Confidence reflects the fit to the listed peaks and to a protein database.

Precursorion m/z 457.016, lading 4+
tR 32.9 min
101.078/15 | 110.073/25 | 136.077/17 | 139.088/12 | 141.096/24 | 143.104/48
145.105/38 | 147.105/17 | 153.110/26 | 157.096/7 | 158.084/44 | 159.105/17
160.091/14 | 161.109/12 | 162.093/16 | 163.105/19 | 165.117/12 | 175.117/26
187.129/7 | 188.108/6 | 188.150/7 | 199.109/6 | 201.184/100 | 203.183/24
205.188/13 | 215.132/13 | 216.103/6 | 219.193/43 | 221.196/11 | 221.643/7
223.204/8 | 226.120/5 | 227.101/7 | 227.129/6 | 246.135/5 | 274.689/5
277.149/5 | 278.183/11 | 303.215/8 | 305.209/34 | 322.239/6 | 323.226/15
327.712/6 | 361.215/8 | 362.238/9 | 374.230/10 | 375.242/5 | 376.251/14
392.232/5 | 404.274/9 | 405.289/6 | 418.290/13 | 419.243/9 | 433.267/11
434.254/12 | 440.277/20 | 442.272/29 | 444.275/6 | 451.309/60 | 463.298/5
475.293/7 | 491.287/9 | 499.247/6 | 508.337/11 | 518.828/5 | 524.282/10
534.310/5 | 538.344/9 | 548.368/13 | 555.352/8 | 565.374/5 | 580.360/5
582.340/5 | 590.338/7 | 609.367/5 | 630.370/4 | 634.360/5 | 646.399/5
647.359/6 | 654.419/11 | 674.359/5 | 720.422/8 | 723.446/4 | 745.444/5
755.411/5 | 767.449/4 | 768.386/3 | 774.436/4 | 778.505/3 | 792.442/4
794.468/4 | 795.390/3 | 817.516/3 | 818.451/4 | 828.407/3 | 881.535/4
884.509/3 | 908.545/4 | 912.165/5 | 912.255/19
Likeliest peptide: (itraq8)-HLVPEPQPDGK(itraq8), 90%
Modified residues: an iTRAQ 8-plex tag on the N-terminus and an iTRAQ 8-plex tag on K11
Calculated mass: 1824.0355 Da
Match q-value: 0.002
Organism: Homo sapiens
Measured neutral mass: 1824.035 Da
Residues the ladder does not order: P4-Q7, P8-D9
Matched peaks: y1 +K(itraq8) at 451.309; y2 +G at 508.337; y4 +PD at 720.422; b1 +(itraq8)-H at 442.272; b1++ at 221.643; b2 +L at 555.352; b2++ at 278.183; b3 +V at 654.419; b3++ at 327.712; imm. H at 110.073; whole tag at 305.209

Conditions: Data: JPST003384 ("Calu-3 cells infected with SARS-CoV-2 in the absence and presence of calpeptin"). Organism: Homo sapiens. Recorded for this sample: strain: Calu-3; material: cells. enzyme=trypsin. Analysis was carried out on TripleTOF 5600.